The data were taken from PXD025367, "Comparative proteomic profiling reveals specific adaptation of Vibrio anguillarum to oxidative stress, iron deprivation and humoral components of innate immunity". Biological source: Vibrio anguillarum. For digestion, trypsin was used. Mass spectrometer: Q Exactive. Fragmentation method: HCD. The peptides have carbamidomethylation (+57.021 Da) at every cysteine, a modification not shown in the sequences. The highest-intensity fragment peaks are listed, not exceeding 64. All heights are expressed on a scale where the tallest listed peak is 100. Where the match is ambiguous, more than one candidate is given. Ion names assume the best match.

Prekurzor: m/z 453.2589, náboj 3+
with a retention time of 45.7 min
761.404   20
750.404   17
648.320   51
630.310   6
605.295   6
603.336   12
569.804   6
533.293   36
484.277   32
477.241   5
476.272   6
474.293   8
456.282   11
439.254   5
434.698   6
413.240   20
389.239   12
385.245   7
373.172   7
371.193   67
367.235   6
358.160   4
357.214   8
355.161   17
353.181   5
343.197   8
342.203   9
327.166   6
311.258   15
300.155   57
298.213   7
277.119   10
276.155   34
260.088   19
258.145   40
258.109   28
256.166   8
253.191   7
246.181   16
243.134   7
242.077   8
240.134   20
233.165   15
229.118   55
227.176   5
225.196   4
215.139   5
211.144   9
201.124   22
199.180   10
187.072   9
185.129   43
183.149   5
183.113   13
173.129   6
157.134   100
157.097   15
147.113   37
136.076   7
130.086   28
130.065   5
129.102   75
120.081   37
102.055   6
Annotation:
y1: 147.113
y2: 276.155
y3: 389.239
y4: 476.272
y5: 533.293
y6: 648.320
y7: 761.404
b2: 185.129
b3: 298.213
b4: 413.240
b5: 484.277
y1-H2O: 129.102
y1-NH3: 130.086
y2-H2O: 258.145
y6-H2O: 630.310
a2: 157.134
a4: 385.245
a5: 456.282
int(DGS-H2O): 242.077
int(DGS): 260.088
int(IDA): 300.155
int(IID): 342.203
int(LDGS): 373.172
imm E: 102.055
Proposed sequence: AIIDAILDGSIEK
Estimated probability: 0.99
Modifications: none
Theoretical neutral mass: 1356.7500 Da
Precursor mass error: +3.5 ppm
Bonds covered: 11 of 12
Protein's organism: Vibrio anguillarum